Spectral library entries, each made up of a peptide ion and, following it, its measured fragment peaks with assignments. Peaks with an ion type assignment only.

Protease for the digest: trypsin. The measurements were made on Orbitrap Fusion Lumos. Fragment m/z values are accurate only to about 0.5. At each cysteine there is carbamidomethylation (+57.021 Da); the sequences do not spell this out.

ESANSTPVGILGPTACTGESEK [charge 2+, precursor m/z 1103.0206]
199.12:26 b2-H2O
217.04:10 b2
270.12:38 b3-H2O
288.17:18 b3
363.05:18 y3
402.21:49 b4
471.10:31 b5-H2O
492.24:26 y4
549.15:58 y5
572.35:18 b6-H2O
650.29:73 y6
792.34:18 y7-H2O
810.21:100 y7
825.34:16 b9-H2O
881.29:46 y8
1118.38:13 y11-H2O
1136.33:25 y11
1249.72:11 y12
1615.74:59 y16
1716.62:10 y17
Chance of being right: 99%